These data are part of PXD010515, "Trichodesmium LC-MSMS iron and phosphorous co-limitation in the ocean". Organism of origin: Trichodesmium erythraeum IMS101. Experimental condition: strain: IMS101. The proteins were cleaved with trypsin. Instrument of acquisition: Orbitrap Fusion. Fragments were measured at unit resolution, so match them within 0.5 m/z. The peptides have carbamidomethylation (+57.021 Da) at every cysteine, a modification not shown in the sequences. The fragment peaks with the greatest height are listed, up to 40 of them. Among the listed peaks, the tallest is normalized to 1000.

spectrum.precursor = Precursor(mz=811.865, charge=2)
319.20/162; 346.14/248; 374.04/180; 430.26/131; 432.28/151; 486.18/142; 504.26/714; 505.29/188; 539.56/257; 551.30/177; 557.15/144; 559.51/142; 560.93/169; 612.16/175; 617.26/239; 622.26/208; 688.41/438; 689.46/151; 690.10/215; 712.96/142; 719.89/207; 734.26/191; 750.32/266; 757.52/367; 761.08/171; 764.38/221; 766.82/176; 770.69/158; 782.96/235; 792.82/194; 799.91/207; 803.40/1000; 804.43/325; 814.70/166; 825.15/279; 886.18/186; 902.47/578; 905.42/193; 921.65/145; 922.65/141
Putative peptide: TEDM[Oxidation]EVVN[Deamidated]AIGQGDK, almost certain, 98%
Modifications: oxidation on M4 and deamidation on N8
Chemical formula: C65H107N17O29S
Theoretical neutral mass: 1621.7141 Da
Matched intensity: 43%
Backbone bonds with an ion: 8 of 14
From protein: Peptidyl-prolyl cis-trans isomerase (Tery_0301, Q119P4)
Observed mass: 1621.715 Da
Fragment annotation:
- y3, 319.20
- b3, 346.14
- y5, 504.26
- y5 13C, 505.29
- y6, 617.26
- b5, 622.26
- y7, 688.41
- y7 13C, 689.46
- y8, 803.40
- y8 13C, 804.43
- y9, 902.47